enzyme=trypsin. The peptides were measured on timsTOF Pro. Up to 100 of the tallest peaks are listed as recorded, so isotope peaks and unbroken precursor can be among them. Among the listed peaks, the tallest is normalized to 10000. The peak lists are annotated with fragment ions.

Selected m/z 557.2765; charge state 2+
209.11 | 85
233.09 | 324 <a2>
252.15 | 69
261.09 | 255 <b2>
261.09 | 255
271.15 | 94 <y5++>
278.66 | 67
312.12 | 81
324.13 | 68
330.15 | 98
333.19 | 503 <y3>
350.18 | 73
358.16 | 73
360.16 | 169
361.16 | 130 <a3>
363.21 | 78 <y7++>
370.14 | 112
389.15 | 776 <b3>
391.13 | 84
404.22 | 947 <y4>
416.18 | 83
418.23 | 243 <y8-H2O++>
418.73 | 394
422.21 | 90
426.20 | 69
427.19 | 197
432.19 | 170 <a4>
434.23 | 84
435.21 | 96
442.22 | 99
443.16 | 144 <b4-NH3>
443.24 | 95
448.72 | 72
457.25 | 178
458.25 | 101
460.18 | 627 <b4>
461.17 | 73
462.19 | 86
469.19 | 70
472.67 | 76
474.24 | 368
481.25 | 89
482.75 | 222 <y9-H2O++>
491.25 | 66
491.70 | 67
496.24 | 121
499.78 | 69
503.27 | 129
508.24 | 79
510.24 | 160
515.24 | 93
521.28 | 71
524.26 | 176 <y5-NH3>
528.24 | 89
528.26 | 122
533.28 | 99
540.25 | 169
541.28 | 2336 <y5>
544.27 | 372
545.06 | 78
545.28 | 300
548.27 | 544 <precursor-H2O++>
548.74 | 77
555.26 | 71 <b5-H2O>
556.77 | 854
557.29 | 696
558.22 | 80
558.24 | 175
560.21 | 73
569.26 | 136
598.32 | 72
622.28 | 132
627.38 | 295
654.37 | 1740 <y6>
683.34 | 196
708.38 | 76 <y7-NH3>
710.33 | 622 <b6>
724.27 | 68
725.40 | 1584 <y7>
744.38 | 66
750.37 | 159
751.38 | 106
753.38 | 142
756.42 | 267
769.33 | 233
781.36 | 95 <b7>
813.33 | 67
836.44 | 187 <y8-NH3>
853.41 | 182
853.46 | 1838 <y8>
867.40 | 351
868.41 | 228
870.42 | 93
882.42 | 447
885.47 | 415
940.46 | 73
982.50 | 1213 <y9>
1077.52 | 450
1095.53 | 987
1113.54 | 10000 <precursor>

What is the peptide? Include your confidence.
MEQALHASAR (confidence 0.99)

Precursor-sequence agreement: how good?
Referenced to the computed m/z of 557.2771, the error is -1.1 ppm.

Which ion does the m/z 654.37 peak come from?
Peak m/z 654.37 -> y6: the last 6 residues (LHASAR), charge 1+.

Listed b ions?
b2, b3, b4, b6 and b7.